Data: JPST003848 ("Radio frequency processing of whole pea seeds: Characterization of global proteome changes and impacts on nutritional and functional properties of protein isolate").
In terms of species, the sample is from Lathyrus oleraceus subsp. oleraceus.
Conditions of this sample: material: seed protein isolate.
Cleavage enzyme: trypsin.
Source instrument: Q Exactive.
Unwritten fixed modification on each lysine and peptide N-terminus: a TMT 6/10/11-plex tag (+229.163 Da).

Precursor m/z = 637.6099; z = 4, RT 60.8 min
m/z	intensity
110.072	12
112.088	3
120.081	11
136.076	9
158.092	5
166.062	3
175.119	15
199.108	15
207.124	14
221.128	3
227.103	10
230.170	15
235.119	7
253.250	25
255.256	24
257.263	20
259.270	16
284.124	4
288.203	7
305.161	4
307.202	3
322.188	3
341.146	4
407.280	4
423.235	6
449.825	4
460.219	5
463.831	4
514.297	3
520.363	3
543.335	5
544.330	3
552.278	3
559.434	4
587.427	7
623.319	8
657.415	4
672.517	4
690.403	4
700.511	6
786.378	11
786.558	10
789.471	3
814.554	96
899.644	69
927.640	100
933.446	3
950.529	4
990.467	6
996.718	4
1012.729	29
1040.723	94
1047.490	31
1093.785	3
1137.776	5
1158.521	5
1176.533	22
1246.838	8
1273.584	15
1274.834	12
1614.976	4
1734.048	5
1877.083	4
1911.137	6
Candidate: KLNLLPHPEGGFYAETFR (prob. 0.99)
Precursor error: +2.1 ppm
Intensity explained: 80%
Bonds covered: 17 of 17
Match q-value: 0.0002
Measured neutral mass: 2546.410 Da
Stretches of unproven order: none
Peak annotations: 110.072 imm(H); 112.088 imm(R-NH3); 120.081 imm(F); 136.076 imm(Y); 158.092 y1-NH3; 175.119 y1; 199.108 internal PE-CO; 207.124 internal PH-CO; 227.103 internal PE; 230.170 tag ion; 235.119 internal PH; 284.124 internal PEG; 305.161 y2-NH3; 322.188 y2; 341.146 internal PEGG; 423.235 y3; 552.278 y4; 559.434 a1; 587.427 b1; 623.319 y5; 672.517 a2; 700.511 b2; 786.378 y6; 786.558 a3; 814.554 b3; 899.644 a4; 927.640 b4; 933.446 y7; 990.467 y8; 1012.729 a5; 1040.723 b5; 1047.490 y9; 1137.776 b6; 1158.521 y10-H2O; 1176.533 y10; 1246.838 a7; 1273.584 y11; 1274.834 b7; 1614.976 b11